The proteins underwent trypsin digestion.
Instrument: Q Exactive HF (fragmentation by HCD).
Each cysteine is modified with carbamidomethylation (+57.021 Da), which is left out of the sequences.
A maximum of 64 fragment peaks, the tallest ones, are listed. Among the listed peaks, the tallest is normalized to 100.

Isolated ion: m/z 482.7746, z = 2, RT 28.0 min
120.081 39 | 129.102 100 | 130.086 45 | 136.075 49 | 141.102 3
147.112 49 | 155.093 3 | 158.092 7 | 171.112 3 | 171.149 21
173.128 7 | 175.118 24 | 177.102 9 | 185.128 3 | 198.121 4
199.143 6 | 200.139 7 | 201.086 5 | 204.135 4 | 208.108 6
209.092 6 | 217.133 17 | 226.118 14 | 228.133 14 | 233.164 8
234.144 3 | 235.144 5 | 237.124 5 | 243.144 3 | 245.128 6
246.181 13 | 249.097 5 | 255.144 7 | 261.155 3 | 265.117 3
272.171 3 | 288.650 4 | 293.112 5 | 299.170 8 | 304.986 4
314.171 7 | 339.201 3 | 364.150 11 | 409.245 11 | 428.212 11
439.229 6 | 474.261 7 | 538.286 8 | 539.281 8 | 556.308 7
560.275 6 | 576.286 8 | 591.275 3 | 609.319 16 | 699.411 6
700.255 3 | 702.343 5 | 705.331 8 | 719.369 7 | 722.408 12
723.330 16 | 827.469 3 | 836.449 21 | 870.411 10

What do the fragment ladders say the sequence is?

With a charge of 2+, the precursor at m/z 482.7746 amounts to 963.535 Da as a neutral molecule.

y ions in order from the C-terminus, measured from water plus a proton (19.018):
y1 147.112: +128.094 = K
y2 246.181: +99.069 = V
y3 409.245: +163.064 = Y
y4 538.286: +129.041 = E
y5 609.319: +71.033 = A
y6 722.408: +113.089 = L/I
y7 836.449: +114.041 = N
The gap from the last y ion to the whole peptide (MH+) is 128.09, which corresponds to K

b series, read from the N-terminus, beginning at a proton (1.007):
b2 243.144: +242.137 = a gap that may be E + L/I, or K + N (this step gives no order)
b ion 556.308: +313.164 = a gap of unknown composition
b ion 719.369: +163.061 = Y
MH+ minus water minus the last b ion: 227.16 = a gap that may be K + V (this step gives no order)

Calculated mass 963.539 Da; matched peptide KNLAEYVK. The masses do not tell L from I, so that choice is not read from the ladders.

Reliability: 0.99
Peak identities: y1-H2O (129.102), y1-NH3 (130.086), Imm-Y (136.075), y1 (147.112), b2-NH3 (226.118), b2 (243.144), y2 (246.181), internal NLA (299.170), internal LAE (314.171), b3-NH3 (339.201), internal AEY (364.150), y3 (409.245), internal NLAE (428.212), p-NH3++ (474.261), y4 (538.286), b5-NH3 (539.281), b5 (556.308), y5 (609.319), b6-NH3 (702.343), b6 (719.369), y6 (722.408), y7 (836.449)